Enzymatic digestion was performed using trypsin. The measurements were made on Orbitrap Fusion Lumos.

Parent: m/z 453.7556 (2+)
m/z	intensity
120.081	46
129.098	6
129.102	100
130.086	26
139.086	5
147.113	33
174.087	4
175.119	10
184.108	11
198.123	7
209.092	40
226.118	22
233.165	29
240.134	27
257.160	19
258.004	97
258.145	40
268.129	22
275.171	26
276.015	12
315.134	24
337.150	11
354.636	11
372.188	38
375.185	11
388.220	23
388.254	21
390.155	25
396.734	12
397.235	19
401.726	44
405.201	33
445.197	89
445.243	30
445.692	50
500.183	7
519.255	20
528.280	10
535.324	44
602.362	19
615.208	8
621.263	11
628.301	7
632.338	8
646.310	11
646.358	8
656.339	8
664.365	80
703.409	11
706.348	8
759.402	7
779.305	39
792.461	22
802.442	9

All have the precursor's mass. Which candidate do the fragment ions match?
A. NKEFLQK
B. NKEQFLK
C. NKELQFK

A, namely NKEFLQK. How many b and y ions match? 10 for A, 6 for B and 6 for C.

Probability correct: 99%
Assignments: [(147.113, "y1"), (275.171, "y2"), (388.254, "y3"), (535.324, "y4"), (664.365, "y5"), (792.461, "y6"), (396.734, "y6++"), (372.188, "b3"), (519.255, "b4"), (632.338, "b5"), (129.102, "y1-H2O"), (130.086, "y1-NH3"), (257.160, "y2-H2O"), (258.145, "y2-NH3"), (646.358, "y5-H2O"), (388.220, "y6-NH3++"), (226.118, "b2-NH3"), (445.243, "parent-NH3++"), (120.081, "imm F")]